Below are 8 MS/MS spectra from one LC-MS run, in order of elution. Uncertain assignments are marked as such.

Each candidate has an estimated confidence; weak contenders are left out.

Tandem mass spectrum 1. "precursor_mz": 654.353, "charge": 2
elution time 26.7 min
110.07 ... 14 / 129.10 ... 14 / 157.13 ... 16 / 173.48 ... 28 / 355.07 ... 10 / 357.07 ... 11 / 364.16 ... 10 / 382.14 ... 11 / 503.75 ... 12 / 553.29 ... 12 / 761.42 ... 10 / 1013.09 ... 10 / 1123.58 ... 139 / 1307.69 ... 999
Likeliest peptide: no reliable match
Precursor neutral mass: 1306.691 Da

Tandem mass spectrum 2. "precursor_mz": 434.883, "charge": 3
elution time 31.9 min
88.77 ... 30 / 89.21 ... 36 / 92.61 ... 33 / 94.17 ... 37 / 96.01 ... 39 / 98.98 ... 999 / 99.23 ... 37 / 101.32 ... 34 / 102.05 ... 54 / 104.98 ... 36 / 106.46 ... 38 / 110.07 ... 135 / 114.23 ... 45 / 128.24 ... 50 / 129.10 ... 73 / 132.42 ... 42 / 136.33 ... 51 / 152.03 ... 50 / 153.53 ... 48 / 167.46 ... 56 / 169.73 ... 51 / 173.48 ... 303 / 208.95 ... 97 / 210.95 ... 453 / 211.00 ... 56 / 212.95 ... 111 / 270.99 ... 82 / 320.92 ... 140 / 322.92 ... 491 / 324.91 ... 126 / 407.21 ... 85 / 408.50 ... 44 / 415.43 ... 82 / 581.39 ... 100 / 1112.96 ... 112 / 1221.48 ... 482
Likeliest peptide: unknown
Precursor neutral mass: 1301.627 Da

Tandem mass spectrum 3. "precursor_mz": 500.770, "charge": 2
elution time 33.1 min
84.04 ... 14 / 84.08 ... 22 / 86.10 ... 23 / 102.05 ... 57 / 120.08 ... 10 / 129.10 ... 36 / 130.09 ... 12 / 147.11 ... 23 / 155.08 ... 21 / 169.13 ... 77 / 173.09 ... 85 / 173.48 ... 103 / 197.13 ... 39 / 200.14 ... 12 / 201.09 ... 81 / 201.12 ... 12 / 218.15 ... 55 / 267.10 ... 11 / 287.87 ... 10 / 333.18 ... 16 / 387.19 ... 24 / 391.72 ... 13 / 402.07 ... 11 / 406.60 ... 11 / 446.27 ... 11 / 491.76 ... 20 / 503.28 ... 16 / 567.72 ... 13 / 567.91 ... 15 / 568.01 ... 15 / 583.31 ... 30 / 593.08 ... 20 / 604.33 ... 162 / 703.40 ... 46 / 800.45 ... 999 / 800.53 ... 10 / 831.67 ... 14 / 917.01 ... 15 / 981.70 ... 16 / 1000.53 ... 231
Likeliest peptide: unassigned
Precursor neutral mass: 999.525 Da

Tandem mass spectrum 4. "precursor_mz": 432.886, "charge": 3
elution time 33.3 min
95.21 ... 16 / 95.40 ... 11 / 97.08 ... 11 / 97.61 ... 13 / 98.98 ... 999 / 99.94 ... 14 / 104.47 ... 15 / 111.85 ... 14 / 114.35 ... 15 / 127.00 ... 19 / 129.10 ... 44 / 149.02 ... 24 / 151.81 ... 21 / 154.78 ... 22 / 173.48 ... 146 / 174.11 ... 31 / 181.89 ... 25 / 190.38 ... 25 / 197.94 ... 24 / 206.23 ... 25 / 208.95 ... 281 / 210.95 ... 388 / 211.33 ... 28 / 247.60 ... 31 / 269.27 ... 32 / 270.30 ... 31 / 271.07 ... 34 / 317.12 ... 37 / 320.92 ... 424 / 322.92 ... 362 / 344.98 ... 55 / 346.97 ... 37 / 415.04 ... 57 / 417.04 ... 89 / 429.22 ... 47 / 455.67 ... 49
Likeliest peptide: unknown
Precursor neutral mass: 1295.636 Da

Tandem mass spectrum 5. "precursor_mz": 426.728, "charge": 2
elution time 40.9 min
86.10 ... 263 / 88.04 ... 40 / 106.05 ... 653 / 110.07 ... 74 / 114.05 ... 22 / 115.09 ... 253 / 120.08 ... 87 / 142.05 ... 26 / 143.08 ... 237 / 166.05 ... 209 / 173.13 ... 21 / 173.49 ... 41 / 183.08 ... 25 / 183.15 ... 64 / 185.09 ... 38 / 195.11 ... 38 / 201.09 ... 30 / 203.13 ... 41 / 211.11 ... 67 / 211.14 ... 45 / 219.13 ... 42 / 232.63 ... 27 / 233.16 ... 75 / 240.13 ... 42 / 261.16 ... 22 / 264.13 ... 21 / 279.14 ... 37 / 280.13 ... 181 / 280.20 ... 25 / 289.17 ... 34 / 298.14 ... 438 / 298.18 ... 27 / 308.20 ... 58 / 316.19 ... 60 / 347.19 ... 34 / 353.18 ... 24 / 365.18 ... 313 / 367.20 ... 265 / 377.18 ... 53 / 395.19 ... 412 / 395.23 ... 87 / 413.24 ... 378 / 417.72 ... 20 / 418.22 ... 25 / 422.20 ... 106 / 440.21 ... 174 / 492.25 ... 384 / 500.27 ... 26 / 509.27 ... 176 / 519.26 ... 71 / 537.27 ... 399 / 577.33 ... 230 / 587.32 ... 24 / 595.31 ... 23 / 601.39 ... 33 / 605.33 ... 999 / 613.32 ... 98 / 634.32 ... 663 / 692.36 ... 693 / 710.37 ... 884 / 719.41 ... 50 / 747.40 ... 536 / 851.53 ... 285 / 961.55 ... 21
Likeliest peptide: SPPASPPLS
Chance of being right: 95%
Other candidates: nothing close
Intensity explained: 36%; Bond coverage: 6 of 8; Source protein: Proline-rich protein 36 (PRR36, Q9H6K5); Precursor neutral mass: 851.441 Da
Explained peaks:
  86.10 imm. L/I
  88.04 y1-H2O
  106.05 y1
  185.09 b2
  219.13 y2
  264.13 b3-H2O
  298.18 y3-H2O
  308.20 internal PPL
  316.19 y3
  353.18 b4
  395.23 y4-H2O
  413.24 y4
  417.72 precursor-H2O^2
  422.20 b5-H2O
  440.21 b5
  500.27 y5
  509.27 a6
  519.26 b6-H2O
  537.27 b6
  634.32 b7
  719.41 a8
  747.40 b8

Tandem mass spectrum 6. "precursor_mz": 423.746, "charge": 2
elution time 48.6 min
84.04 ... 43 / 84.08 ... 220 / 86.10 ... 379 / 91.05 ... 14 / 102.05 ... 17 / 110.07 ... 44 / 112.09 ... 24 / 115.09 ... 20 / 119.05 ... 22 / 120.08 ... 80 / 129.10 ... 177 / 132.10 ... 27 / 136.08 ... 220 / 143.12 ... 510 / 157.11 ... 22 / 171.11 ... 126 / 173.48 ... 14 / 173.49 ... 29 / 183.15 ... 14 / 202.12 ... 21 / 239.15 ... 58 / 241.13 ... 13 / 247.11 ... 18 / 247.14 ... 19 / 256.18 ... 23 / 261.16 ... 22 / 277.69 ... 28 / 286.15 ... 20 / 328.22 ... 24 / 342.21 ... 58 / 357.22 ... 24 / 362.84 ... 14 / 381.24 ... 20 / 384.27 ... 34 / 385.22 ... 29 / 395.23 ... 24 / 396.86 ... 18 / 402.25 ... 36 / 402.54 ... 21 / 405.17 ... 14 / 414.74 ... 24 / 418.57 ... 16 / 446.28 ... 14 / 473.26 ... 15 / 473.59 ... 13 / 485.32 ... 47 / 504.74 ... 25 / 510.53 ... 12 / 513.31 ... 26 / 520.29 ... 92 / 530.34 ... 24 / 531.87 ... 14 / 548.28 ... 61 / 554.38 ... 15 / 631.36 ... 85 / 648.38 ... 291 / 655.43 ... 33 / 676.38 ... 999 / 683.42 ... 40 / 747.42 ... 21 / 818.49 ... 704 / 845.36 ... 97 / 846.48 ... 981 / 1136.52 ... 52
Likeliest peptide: none found
Precursor neutral mass: 845.477 Da

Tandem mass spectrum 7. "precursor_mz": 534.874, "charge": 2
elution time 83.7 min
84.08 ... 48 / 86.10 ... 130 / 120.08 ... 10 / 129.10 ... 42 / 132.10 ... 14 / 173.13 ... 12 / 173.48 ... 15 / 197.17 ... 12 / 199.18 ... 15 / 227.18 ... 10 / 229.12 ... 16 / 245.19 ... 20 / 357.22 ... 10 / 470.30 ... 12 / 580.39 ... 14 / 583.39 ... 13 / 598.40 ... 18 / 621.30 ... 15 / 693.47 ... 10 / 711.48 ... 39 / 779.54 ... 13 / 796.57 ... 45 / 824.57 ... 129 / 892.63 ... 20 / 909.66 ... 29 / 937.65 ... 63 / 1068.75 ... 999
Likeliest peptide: VEKIIKIII
Chance of being right: 50%
Other candidates: KLDKLLIII (prob. 30%); EVKKLLLLL (prob. 5%)
Precursor neutral mass: 1067.733 Da
Explained peaks for the leading candidate:
  84.08 imm. K-NH3
  86.10 imm. L/I
  132.10 y1
  227.18 y2-H2O
  229.12 b2
  245.19 y2
  357.22 b3
  470.30 b4
  583.39 b5
  693.47 b6-H2O
  711.48 b6
  796.57 a7
  824.57 b7
  909.66 a8
  937.65 b8
  1068.75 precursor

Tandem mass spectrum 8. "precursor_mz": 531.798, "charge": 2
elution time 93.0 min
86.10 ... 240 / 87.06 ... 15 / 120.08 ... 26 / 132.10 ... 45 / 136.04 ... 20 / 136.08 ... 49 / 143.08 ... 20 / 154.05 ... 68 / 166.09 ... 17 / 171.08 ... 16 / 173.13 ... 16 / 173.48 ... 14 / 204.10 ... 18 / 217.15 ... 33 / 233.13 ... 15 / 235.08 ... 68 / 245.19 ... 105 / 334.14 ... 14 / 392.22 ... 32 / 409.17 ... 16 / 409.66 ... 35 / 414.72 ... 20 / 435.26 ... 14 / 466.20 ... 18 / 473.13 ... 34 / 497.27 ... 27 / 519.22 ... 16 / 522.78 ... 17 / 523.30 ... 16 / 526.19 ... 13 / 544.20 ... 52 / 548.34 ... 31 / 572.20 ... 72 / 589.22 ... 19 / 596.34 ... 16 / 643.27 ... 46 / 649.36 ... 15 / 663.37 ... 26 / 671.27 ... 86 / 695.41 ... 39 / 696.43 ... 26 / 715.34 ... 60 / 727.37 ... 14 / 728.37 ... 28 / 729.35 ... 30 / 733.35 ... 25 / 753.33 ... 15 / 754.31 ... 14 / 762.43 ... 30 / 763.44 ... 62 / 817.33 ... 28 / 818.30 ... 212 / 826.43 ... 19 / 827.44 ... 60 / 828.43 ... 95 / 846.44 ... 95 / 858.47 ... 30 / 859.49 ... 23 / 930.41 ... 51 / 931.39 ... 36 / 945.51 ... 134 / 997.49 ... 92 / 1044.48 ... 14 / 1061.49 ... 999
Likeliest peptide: NM(+15.99)SGLITIVV
Chance of being right: 70%
Other candidates: nothing close
Precursor neutral mass: 1061.581 Da
Explained peaks:
  86.10 imm. L/I
  87.06 a1
  217.15 y2
  519.22 b5
  715.34 b7-H2O
  733.35 b7
  828.43 b8-H2O
  846.44 b8
  945.51 b9

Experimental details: Organism of origin: Homo sapiens. There was no protease digestion in this experiment. MS used: Orbitrap Fusion.